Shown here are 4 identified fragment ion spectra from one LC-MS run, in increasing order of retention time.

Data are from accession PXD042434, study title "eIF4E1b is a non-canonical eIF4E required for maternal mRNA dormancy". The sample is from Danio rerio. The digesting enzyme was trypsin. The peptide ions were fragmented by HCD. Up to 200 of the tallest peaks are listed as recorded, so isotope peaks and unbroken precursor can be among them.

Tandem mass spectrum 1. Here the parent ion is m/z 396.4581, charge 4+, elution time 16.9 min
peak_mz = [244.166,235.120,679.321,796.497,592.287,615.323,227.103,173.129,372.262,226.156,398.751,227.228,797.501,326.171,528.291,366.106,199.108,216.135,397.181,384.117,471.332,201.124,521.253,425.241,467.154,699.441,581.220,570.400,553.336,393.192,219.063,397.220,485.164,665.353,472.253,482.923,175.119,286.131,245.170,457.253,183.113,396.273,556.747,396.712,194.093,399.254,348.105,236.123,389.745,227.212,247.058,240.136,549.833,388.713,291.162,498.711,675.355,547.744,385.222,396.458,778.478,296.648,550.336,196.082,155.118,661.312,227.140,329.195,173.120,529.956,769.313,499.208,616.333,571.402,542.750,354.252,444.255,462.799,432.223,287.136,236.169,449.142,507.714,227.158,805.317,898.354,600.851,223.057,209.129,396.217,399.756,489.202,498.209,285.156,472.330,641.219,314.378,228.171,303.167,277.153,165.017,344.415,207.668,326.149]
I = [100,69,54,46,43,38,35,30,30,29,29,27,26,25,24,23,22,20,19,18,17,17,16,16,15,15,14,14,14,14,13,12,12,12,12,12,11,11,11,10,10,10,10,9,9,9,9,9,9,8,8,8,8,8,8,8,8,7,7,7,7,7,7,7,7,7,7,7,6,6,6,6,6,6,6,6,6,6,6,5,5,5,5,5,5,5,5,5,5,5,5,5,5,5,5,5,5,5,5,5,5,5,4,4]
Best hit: HPC[+45.9877]TSSKPEVVKPK (probable)
Marked peaks: 244.166 = y2, 235.120 = b2, 796.497 = y7, 372.262 = y3, 226.156 = y2-H2O, 398.751 = y7^2, 797.501 = y7 13C, 326.171 = int PEV, 366.106 = b3-H2O, 384.117 = b3, 471.332 = y4, 425.241 = int PEVV, 467.154 = b4-H2O, 699.441 = y6, 570.400 = y5, 553.336 = int PEVVK, 485.164 = b4, 245.170 = y2 13C, 556.747 = b10^2, 396.712 = parent^4 13C, 399.254 = y7^2 13C, 348.105 = int PC[+45.9877]T, 236.123 = b2 13C, 389.745 = y7-H2O^2, 549.833 = y10^2, 547.744 = b10-H2O^2, 396.458 = parent^4, 778.478 = y7-H2O, 550.336 = y10^2 13C, 227.140 = y2-NH3, 769.313 = b7-H2O, 571.402 = y5 13C, 354.252 = y3-H2O, 462.799 = y8^2, 236.169 = y4^2, 227.158 = y2-H2O 13C, 399.756 = y7^2 13C2, 498.209 = b9-H2O^2, 285.156 = int SSK-H2O, 472.330 = y4 13C, 641.219 = b6-H2O, 303.167 = int SSK

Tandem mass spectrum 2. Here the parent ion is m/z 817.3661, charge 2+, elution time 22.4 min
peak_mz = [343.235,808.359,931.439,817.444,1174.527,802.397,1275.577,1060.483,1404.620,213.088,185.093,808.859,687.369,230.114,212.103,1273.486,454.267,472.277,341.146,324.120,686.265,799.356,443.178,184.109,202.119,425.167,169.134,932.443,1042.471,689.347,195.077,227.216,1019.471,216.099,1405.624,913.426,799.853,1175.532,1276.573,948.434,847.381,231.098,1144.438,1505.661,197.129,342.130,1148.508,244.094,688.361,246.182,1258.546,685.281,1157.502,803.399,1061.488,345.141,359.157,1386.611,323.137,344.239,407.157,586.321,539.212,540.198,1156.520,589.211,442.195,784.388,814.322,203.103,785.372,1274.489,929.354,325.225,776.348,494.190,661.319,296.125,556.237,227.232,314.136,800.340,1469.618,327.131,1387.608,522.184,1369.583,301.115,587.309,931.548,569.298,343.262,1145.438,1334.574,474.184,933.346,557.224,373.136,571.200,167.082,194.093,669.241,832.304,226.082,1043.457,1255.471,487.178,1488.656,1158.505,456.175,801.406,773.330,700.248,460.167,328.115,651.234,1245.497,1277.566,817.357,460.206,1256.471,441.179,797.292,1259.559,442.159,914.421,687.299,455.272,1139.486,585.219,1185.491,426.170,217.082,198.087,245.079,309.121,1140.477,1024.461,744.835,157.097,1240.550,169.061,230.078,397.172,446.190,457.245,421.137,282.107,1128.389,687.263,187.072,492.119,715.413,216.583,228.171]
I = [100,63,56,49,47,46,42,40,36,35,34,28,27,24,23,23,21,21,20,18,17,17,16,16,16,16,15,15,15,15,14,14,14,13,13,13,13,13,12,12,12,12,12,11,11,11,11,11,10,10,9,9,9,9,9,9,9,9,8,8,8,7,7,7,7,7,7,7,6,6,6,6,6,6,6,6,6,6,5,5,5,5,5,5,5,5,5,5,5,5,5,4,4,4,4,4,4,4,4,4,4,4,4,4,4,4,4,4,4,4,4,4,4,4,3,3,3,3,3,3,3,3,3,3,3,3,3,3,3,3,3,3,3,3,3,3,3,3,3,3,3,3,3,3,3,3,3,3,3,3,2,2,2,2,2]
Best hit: QTETNEEN(deam)TNEPVK (probable) or QTETNEENTN(deam)EPVK (unlikely)
The peaks do not settle the modification site.
Marked peaks (top candidate): 343.235 = y3, 808.359 = parent-H2O^2, 931.439 = y8, 1174.527 = y10, 802.397 = y7, 1275.577 = y11, 1060.483 = y9, 1404.620 = y12, 213.088 = b2-NH3, 808.859 = parent-H2O^2 13C, 687.369 = y6, 230.114 = b2, 212.103 = b2-H2O, 1273.486 = b11-H2O, 454.267 = y4-H2O, 472.277 = y4, 341.146 = b3-H2O, 686.265 = b6-NH3, 443.178 = b4-NH3, 202.119 = a2, 169.134 = int PV-CO, 932.443 = y8 13C, 1042.471 = y9-H2O, 216.099 = int TN, 1405.624 = y12 13C, 913.426 = y8-H2O, 1175.532 = y10 13C, 1276.573 = y11 13C, 231.098 = int TE, 1144.438 = b10-H2O, 1505.661 = y13, 197.129 = int PV, 342.130 = b3-NH3, 244.094 = int NE, 246.182 = y2, 1258.546 = y11-NH3, 685.281 = b6-H2O, 1157.502 = y10-NH3, 803.399 = y7 13C, 1061.488 = y9 13C, 345.141 = int ETN, 359.157 = b3, 1386.611 = y12-H2O, 344.239 = y3 13C, 586.321 = y5, 1156.520 = y10-H2O, 442.195 = b4-H2O, 784.388 = y7-H2O, 814.322 = b7-H2O, 203.103 = int TE-CO, 785.372 = y7-NH3, 1274.489 = b11-H2O 13C, 929.354 = b8-H2O, 325.225 = y3-H2O, 556.237 = b5-H2O, 1469.618 = b13-H2O, 327.131 = int ETN-H2O, 1387.608 = y12-H2O 13C, 569.298 = y5-NH3, 1145.438 = b10-H2O 13C, 474.184 = int ETNE, 557.224 = b5-NH3, 373.136 = int NEE, 226.082 = int NE-H2O, 1043.457 = y9-NH3, 1158.505 = y10-NH3 13C, 460.167 = int EN(deam)TN, 1277.566 = y11 13C2, 460.206 = b4, 1259.559 = y11-NH3 13C, 455.272 = y4-H2O 13C, 217.082 = int N(deam)T, 198.087 = int TN-H2O, 245.079 = int EN(deam), 446.190 = int TETN, 687.263 = b6-NH3 13C, 228.171 = y2-H2O

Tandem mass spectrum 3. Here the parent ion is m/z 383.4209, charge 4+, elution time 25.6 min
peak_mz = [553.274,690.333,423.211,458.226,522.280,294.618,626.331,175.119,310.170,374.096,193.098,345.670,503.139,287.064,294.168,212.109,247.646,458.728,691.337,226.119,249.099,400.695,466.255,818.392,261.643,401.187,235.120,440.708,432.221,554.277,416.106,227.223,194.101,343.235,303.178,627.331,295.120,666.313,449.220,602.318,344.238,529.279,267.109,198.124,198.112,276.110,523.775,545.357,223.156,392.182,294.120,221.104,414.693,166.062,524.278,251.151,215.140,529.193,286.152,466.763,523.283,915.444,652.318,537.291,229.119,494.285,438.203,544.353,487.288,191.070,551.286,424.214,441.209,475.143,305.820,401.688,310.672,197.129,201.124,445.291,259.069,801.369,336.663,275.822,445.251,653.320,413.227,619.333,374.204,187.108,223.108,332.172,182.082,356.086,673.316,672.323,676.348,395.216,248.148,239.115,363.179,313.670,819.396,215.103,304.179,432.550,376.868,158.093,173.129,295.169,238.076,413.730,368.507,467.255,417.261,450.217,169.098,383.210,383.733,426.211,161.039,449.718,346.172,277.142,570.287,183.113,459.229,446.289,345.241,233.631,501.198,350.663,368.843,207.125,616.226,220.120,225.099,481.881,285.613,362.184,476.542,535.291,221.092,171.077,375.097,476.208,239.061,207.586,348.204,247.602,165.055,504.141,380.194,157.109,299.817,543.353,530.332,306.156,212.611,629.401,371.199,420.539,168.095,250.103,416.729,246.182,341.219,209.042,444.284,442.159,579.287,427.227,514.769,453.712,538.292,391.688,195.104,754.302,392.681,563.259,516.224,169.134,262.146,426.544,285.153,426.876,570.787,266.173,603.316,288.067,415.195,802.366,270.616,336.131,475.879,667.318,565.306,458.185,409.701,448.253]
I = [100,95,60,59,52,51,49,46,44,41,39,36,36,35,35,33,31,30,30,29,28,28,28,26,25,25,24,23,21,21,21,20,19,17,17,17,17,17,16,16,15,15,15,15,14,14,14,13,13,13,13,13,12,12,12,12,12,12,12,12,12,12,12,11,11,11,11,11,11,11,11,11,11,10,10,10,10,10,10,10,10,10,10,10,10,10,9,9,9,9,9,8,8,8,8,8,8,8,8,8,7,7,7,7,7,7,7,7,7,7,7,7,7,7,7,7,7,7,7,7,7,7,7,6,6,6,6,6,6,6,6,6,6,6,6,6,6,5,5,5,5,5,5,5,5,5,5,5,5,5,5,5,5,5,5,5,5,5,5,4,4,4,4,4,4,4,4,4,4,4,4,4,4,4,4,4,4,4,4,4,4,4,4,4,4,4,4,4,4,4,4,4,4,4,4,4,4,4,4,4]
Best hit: SC[+45.9877]HELPQHSYQR (probable)
Marked peaks: 553.274 = y4, 690.333 = y5, 458.226 = y7^2, 175.119 = y1, 374.096 = b3, 345.670 = y5^2, 503.139 = b4, 458.728 = y7^2 13C, 691.337 = y5 13C, 400.695 = y6-H2O^2, 818.392 = y6, 401.187 = y6-NH3^2, 554.277 = y4 13C, 416.106 = int C[+45.9877]HE, 303.178 = y2, 449.220 = y3-NH3, 529.193 = int C[+45.9877]HEL, 286.152 = y2-NH3, 915.444 = y7, 475.143 = a4, 305.820 = y7^3, 401.688 = y6-NH3^2 13C, 801.369 = y6-NH3, 336.663 = y5-H2O^2, 356.086 = b3-H2O, 672.323 = y5-H2O, 363.179 = int PQH, 819.396 = y6 13C, 304.179 = y2 13C, 158.093 = y1-NH3, 346.172 = y5^2 13C, 277.142 = y4^2, 570.287 = y9-H2O^2, 459.229 = y7^2 13C2, 616.226 = b5, 481.881 = y11^3, 362.184 = int HEL-H2O, 375.097 = b3 13C, 504.141 = b4 13C, 380.194 = int HEL, 157.109 = y1-H2O, 306.156 = y7^3 13C, 209.042 = a2, 579.287 = y9^2, 514.769 = y8^2, 516.224 = int QHSY, 570.787 = y9-H2O^2 13C, 802.366 = y6-NH3 13C, 409.701 = y6^2

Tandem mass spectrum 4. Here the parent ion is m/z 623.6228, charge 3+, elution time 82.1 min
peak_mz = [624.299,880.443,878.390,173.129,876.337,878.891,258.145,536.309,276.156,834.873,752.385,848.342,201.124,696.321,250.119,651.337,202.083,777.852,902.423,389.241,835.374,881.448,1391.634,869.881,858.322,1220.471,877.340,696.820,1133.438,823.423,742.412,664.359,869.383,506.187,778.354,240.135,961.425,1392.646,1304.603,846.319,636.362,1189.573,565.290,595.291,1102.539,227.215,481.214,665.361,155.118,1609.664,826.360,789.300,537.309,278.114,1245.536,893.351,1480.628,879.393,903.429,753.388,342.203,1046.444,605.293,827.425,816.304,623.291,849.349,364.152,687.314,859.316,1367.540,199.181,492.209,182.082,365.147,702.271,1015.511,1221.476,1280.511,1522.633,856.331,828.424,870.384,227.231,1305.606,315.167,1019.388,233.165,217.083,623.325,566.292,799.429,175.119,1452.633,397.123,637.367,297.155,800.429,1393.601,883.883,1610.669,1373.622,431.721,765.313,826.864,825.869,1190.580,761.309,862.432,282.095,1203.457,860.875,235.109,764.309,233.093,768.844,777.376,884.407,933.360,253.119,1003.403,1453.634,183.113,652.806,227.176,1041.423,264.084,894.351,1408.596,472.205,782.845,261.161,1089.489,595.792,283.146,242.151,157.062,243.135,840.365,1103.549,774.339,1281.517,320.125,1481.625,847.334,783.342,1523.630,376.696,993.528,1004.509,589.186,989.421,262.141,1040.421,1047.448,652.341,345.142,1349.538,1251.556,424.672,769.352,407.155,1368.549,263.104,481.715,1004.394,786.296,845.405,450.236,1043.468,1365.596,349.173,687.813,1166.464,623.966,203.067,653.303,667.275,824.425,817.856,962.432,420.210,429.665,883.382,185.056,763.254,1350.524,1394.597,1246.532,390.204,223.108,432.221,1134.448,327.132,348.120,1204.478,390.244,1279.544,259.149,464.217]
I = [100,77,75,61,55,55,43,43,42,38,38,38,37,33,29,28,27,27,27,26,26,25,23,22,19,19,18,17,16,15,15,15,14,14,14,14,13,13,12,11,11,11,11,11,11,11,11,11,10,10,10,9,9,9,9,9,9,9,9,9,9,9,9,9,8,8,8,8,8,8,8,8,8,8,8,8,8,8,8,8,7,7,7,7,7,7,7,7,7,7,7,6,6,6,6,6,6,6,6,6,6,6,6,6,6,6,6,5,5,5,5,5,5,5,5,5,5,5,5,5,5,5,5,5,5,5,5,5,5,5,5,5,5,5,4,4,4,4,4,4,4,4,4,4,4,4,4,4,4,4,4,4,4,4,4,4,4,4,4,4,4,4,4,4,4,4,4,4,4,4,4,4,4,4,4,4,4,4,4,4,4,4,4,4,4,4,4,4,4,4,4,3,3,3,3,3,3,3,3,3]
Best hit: LSNYSDSSIGATDFLEK with a sodium ion in place of a proton (+21.982 Da) (unlocalised) (probable)
Marked peaks: 880.443 = y8, 878.390 = y16^2, 173.129 = a2, 876.337 = b8, 878.891 = y16^2 13C, 258.145 = y2-H2O, 536.309 = y4, 276.156 = y2, 834.873 = y15^2, 752.385 = y6, 848.342 = a8, 201.124 = b2, 696.321 = y13^2, 250.119 = int NY-CO, 651.337 = y5, 202.083 = int SN, 777.852 = y14^2, 389.241 = y3, 835.374 = y15^2 13C, 881.448 = y8 13C, 1391.634 = y13, 869.881 = y16-NH3^2, 858.322 = b8-H2O, 877.340 = b8 13C, 696.820 = y13^2 13C, 823.423 = y7, 869.383 = y16-H2O^2, 778.354 = y14^2 13C, 961.425 = a9, 1392.646 = y13 13C, 1304.603 = y12, 826.360 = y15-NH3^2, 789.300 = b7, 537.309 = y4 13C, 278.114 = int NY, 1480.628 = b14, 879.393 = y16^2 13C2, 753.388 = y6 13C, 1046.444 = b10, 849.349 = a8 13C, 364.152 = int TDF, 687.314 = y13-H2O^2, 365.147 = int SNY, 702.271 = b6, 870.384 = y16-NH3^2 13C, 1305.606 = y12 13C, 315.167 = b3, 233.165 = int FL-CO, 217.083 = int TD, 1452.633 = a14, 297.155 = b3-H2O, 1373.622 = y13-H2O, 431.721 = y8-H2O^2, 826.864 = y15-NH3^2 13C, 825.869 = y15-H2O^2, 761.309 = a7, 862.432 = y8-H2O, 235.109 = int DF-CO, 768.844 = y14-H2O^2, 1453.634 = a14 13C, 183.113 = b2-H2O, 652.806 = y12^2, 261.161 = int FL, 242.151 = int IGA, 243.135 = int LE, 1481.625 = b14 13C, 376.696 = y6^2, 993.528 = y9, 989.421 = b9, 1047.448 = b10 13C, 652.341 = y5 13C, 345.142 = int GATD, 769.352 = y14-H2O^2 13C, 263.104 = int DF, 687.813 = y13-H2O^2 13C, 653.303 = y12^2 13C, 824.425 = y7 13C, 962.432 = a9 13C, 390.204 = int FLE, 432.221 = y8-H2O^2 13C, 390.244 = y3 13C, 259.149 = y2-H2O 13C